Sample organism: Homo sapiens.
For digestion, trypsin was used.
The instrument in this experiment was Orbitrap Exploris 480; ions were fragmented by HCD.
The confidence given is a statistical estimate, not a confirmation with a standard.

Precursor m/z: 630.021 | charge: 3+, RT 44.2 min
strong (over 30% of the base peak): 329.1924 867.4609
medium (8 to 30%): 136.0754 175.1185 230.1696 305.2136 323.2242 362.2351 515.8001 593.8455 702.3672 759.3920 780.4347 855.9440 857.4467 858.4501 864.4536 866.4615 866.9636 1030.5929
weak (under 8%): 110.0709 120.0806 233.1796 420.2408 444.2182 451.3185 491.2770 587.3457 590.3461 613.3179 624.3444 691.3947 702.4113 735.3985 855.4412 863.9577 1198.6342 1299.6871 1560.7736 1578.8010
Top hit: [TMTpro]-GPGADGVPGK[TMTpro]DGPR (0.99)
Elemental formula: C69[13C]14H136N20[15N]4O25
Calculated mass: 1887.0460 Da
Bonds covered: 8 of 13
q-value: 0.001
Precursor neutral mass: 1887.041 Da
Cleavage: one end was not made by the enzyme
Order taken from the database: P2-A4, P8-K10, G12-P13
What each peak is:
y1+: 175.1185
tag ion: 305.2136
y3+: 329.1924
b1+: 362.2351
y4+: 444.2182
y7++: 515.8001
b4+: 587.3457
y9++: 593.8455
prec-NH3+++: 624.3444
b5+: 702.3672
int(PGK[TMTpro]D): 702.4113
b6+: 759.3920
b11++: 780.4347
y7+: 1030.5929